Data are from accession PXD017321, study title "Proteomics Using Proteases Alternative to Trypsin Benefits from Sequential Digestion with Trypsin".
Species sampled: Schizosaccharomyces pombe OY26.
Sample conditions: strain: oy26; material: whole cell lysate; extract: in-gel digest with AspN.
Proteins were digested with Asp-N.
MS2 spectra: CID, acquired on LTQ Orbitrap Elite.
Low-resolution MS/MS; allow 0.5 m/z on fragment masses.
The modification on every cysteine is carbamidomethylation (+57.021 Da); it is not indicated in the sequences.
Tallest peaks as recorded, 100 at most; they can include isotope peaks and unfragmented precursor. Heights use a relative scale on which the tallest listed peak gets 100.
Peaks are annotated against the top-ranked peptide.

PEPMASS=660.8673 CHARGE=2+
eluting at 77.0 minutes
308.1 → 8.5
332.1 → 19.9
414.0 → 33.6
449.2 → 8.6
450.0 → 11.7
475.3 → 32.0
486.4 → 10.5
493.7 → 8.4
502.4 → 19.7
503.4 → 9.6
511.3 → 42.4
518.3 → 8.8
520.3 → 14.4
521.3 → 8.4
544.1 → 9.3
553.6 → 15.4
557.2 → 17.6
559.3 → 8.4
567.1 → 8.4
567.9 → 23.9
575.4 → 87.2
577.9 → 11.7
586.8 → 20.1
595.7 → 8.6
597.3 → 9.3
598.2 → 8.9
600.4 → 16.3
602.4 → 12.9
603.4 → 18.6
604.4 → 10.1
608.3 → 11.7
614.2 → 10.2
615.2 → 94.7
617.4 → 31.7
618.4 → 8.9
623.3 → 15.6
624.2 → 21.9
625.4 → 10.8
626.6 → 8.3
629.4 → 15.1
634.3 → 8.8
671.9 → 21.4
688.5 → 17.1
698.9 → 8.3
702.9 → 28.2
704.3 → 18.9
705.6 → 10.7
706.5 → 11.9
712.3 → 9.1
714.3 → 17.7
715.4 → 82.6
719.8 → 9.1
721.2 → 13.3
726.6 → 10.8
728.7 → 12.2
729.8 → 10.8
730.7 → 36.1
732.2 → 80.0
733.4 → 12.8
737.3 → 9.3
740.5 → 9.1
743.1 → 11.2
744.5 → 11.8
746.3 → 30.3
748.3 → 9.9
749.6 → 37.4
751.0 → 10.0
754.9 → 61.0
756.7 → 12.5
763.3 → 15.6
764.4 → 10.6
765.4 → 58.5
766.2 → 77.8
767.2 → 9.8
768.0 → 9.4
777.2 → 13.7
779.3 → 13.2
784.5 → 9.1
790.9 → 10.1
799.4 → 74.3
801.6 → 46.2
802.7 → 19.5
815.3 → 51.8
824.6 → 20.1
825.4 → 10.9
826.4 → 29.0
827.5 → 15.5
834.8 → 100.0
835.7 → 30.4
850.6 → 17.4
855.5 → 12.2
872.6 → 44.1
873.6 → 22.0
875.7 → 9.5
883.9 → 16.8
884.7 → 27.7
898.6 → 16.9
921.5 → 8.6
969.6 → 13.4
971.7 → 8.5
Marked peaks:
- 617.4: y5
- 730.7: y6
- 801.6: y7
- 872.6: y8
- 971.7: y9
- 449.2: b4
- 520.3: b5
- 704.3: b7
- 618.4: y5 13C
- 802.7: y7 13C
- 873.6: y8 13C
Matches:
  DSFVAALNSRLK | 90%
Molecular formula: C58H97N17O18
Error: +0.2 ppm
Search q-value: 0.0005
From protein: Vacuolar transporter chaperone complex subunit 4 (vtc4, P78810)
Protein positions: 566-577
Species: Schizosaccharomyces pombe
Observed mass: 1319.720 Da
Order not fixed by the main ion series: D1-F3, N8-K12